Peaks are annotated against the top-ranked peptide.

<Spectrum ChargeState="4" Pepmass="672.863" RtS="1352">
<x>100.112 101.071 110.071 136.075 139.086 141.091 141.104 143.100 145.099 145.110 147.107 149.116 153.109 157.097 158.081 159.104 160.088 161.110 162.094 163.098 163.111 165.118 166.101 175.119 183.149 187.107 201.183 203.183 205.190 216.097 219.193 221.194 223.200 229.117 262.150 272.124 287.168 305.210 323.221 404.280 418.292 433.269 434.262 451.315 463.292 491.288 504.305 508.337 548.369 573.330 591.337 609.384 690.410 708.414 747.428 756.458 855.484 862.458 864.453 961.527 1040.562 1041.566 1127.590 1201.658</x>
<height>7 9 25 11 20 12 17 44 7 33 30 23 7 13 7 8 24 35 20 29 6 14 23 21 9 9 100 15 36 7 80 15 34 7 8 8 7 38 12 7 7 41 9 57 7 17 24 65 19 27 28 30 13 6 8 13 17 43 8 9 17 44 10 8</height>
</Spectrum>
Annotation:
| m/z | ion |
|---|---|
| 508.34 | y_2 |
| 451.32 | y_1 |
| 862.46 | b_6 |
| 433.27 | b_1 |
| 305.21 | cleaved tag |
| 609.38 | y_3 |
| 591.34 | b_3 |
| 573.33 | b_3-H2O |
| 504.31 | b_2 |
| 756.46 | y_4 |
| 690.41 | b_4 |
| 961.53 | b_7 |
| 101.07 | Imm-Q |
| 272.12 | VGD internal |
| 864.45 | y_13^2+ |
| 747.43 | b_5 |
Rank 1: (+304.21)-QASVGDVNTARPGM(+15.99)LDFTGK(+304.21) (confidence 0.98)
Backbone bonds with an ion: 11 of 19; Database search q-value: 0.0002; Observed mass: 2687.423 Da

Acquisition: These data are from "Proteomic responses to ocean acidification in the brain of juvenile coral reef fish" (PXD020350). The sample was sourced from Acanthochromis polyacanthus. Conditions of this sample: material: whole brain; time: juvenile, 5 weeks old; extract: protein, tryptic peptides, SCX fractionated; mixed channels: control and elevated CO2 (short-term, long-term, inter-generational) for sensitive and tolerant parental phenotypes. Enzymatic digestion was performed using trypsin. The measurements were made on Q Exactive HF.